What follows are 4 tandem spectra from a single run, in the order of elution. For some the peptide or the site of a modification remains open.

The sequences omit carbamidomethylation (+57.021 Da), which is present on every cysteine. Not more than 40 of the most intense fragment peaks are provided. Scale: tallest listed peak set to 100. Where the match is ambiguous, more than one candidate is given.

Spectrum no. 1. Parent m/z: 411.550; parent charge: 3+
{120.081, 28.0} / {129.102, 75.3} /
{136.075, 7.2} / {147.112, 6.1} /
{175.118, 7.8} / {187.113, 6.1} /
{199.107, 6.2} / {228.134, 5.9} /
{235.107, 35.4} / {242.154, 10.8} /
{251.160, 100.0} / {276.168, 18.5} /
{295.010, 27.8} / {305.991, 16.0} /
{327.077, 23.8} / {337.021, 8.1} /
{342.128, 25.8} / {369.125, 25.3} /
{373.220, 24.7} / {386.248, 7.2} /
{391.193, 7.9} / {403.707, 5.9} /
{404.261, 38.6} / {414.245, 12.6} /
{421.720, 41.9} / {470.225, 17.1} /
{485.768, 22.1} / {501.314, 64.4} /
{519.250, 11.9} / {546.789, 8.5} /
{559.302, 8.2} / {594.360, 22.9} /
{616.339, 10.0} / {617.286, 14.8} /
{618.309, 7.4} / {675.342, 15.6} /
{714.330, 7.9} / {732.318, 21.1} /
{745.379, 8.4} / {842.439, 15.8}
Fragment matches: y1 +K (147.11), y3 +TR (404.26), y4 +P (501.31), y4++ (251.16), y5 +D (616.34), y6 +E (745.38), y7 +P (842.44), y7++ (421.72), y8++ +K (485.77), y9++ +F (559.30), b3 +N[Deamidated]FK (391.19), b5 +PE (617.29), b6 +D (732.32), y1-H2O (129.10), y3-H2O (386.25), y4-H2O++ (242.15), a2 (235.11), int. PT (199.11), int. FK (276.17), int. PED (342.13), int. FKP (373.22), int. KPED (470.23), F immonium (120.08)
Possible identities:
  N[Deamidated]FKPEDPTRK: high
Bonds covered: 8 of 9; Measured neutral mass: 1231.628 Da

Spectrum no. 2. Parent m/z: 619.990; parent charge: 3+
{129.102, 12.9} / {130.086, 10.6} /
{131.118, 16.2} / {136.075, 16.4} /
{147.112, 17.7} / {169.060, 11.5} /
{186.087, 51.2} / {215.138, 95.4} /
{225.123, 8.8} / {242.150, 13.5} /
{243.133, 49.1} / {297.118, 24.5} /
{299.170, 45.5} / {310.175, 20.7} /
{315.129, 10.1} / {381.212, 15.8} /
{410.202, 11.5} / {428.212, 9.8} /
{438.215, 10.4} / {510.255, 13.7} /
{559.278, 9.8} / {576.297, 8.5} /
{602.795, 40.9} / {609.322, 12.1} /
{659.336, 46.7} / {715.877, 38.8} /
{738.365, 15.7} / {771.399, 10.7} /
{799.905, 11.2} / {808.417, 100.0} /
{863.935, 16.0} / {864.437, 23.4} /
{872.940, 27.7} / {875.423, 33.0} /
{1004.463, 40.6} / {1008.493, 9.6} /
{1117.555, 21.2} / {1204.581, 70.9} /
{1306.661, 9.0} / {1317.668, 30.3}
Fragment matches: y1 +K (147.11), y2 +Y (310.18), y3 +A (381.21), y4 +E (510.26), y5 +V (609.32), y6 +E (738.37), y7 +H (875.42), y7++ (438.22), y8 +E (1004.46), y9 +I (1117.56), y9++ (559.28), y10 +S (1204.58), y10++ (602.80), y11 +L (1317.67), y11++ (659.34), y12++ +L (715.88), y14++ +GQ (808.42), y15++ +Q[Deamidated] (872.94), b2 +LQ[Deamidated] (243.13), b4 +GQ (428.21), y1-H2O (129.10), y1-NH3 (130.09), y13-NH3++ (771.40), y14-NH3++ (799.91), y15-H2O++ (863.94), b2-H2O (225.12), b4-H2O (410.20), a2 (215.14), int. GQ (186.09), int. QL (242.15), int. GQL (299.17), int. Q[Deamidated]GQ (315.13), Y immonium (136.08), y15-H2O++ 13C (864.44)
Possible identities:
  LQ[Deamidated]GQLLSIEHEVEAYK: moderate
  LQGQ[Deamidated]LLSIEHEVEAYK: very low
Measured neutral mass: 1856.948 Da

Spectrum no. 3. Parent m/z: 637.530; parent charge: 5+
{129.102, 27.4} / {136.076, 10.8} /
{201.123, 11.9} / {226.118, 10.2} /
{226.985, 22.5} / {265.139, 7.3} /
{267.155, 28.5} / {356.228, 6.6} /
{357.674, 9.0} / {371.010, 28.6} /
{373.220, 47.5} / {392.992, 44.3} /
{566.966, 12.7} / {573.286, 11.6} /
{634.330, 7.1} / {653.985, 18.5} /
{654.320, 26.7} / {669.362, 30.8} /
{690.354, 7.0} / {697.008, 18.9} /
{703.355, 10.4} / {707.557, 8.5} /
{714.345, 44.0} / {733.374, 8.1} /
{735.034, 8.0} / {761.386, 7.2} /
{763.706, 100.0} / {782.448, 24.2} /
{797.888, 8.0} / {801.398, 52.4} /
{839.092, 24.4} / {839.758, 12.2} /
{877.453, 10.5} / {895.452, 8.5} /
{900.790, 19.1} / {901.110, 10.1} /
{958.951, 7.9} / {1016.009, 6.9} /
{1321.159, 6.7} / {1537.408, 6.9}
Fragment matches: y3 +PTR (373.22), y6 +PED (714.35), y6++ (357.67), y12++ (733.37), y13++ +E (797.89), y16+++ +HEV (653.99), y17+++ +E (697.01), y19+++ +SI (763.71), y20+++ +L (801.40), y21+++ +L (839.09), y23+++ +GQ (900.79), b3 +NKL (356.23), b6 +QGQ (669.36), b7 +L (782.45), b2-NH3 (226.12), int. LS (201.12), Y immonium (136.08), y16+++ 13C (654.32)
Possible identities:
  NKLQGQLLSIEHEVEAYKNFKPEDPTR: high
Bonds covered: 11 of 26; Measured neutral mass: 3182.614 Da

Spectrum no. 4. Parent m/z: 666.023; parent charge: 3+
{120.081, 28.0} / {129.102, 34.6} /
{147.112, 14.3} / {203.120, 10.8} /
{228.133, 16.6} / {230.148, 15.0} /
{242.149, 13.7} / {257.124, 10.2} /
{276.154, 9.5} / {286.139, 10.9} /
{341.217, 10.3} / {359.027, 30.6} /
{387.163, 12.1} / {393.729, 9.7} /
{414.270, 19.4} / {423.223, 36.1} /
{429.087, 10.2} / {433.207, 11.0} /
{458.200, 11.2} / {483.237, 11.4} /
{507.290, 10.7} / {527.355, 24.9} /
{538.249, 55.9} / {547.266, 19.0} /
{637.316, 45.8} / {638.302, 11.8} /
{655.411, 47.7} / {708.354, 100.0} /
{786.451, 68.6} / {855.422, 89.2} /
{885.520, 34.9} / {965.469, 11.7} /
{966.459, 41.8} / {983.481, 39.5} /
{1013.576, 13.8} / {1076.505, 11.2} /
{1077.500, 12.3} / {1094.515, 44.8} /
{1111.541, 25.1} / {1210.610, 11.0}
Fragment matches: y1 +K (147.11), y2 +E (276.15), y3 +F (423.22), y4 +D (538.25), y5 +V (637.32), y6 +A (708.35), y7 +F (855.42), y8 +Q (983.48), y9 +Q (1111.54), y10 +V (1210.61), b2 +TK (230.15), b4 +AL (414.27), b5 +L (527.36), b6 +Q (655.41), b7 +M (786.45), b7++ (393.73), b8 +V (885.52), b9 +Q (1013.58), b9++ (507.29), y1-H2O (129.10), y8-H2O (965.47), y8-NH3 (966.46), y8-H2O++ (483.24), y9-NH3 (1094.52), y9-H2O++ (547.27), int. VQ (228.13), int. LQ (242.15), int. QQ (257.12), int. AVD (286.14), int. FAVD (433.21), F immonium (120.08)
Possible identities:
  TKALLQMVQQFAVDFEK: very high
Bonds covered: 14 of 16; Measured neutral mass: 1995.047 Da

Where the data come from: The specimen is from Homo sapiens. Cleavage enzyme: trypsin. Ion dissociation was performed by HCD.